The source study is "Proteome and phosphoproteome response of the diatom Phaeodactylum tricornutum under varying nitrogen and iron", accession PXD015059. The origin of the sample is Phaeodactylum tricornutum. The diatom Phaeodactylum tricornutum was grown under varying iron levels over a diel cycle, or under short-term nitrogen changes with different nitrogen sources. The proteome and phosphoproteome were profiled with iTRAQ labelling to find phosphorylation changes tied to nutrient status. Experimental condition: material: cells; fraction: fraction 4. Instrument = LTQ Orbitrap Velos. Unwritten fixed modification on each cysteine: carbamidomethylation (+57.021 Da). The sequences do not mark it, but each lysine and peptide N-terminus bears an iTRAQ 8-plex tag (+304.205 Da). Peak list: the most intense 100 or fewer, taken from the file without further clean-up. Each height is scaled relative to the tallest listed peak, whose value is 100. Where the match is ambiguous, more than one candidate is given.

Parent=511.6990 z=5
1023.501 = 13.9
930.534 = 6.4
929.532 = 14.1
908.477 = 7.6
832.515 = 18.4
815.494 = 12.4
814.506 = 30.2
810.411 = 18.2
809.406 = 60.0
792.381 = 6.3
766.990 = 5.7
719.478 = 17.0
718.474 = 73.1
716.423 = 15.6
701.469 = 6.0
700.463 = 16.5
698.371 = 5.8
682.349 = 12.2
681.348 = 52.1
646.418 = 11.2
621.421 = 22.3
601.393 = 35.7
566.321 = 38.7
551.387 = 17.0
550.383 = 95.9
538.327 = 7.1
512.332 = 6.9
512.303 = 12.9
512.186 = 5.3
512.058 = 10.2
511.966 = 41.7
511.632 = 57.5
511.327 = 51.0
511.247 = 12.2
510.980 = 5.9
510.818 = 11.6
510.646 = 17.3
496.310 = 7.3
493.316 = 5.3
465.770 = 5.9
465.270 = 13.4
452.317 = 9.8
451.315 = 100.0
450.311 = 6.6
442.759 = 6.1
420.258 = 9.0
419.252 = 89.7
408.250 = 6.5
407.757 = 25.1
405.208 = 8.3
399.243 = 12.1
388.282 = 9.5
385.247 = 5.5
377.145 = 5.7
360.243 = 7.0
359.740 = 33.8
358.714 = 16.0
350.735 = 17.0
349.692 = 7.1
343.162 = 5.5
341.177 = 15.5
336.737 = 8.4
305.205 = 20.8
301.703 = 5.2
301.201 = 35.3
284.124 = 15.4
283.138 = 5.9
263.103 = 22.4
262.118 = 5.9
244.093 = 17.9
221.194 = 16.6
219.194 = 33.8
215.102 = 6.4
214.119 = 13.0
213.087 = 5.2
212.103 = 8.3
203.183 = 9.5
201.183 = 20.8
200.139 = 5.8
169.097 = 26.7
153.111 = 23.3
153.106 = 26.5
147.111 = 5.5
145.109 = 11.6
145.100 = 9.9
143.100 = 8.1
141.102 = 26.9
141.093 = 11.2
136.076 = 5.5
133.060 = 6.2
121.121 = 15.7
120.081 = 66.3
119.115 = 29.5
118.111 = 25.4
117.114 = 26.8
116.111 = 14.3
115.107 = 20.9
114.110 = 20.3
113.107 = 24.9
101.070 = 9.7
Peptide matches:
1. NFDQVDPAKVNPAVK (prob. 99%)
Mods: only the fixed ones
Molecular formula: C94[13C]21H188N29[15N]3O32
Error: -3.8 ppm
Share of listed intensity explained: 61%
Cleavages seen: 11 of 14
Stretches of unproven order: P7-V10
Annotation: 101.070 (immonium Q); 113.107 (tag reporter); 114.110 (tag reporter); 115.107 (tag reporter); 116.111 (tag reporter); 117.114 (tag reporter); 118.111 (tag reporter); 119.115 (tag reporter); 121.121 (tag reporter); 141.102 (internal PA-CO); 169.097 (internal PA); 212.103 (internal NP); 213.087 (internal DP); 214.119 (internal VN); 215.102 (internal VD); 244.093 (internal DQ); 263.103 (internal FD); 283.138 (internal NPA); 284.124 (internal DPA); 343.162 (internal DQV); 359.740 (y4²⁺); 360.243 (y4²⁺ 13C); 408.250 (y5-NH3²⁺); 419.252 (b1); 420.258 (b1 13C); 451.315 (y1); 452.317 (y1 13C); 538.327 (a2); 550.383 (y2); 551.387 (y2 13C); 566.321 (b2); 601.393 (internal PAK); 621.421 (y3); 646.418 (internal KVN); 681.348 (b3); 682.349 (b3 13C); 700.463 (y4-H2O); 701.469 (y4-H2O 13C); 716.423 (internal DPAK); 718.474 (y4); 719.478 (y4 13C); 792.381 (b4-NH3); 809.406 (b4); 810.411 (b4 13C); 814.506 (internal PAKVN); 815.494 (y5-NH3); 832.515 (y5); 908.477 (b5); 1023.501 (b6)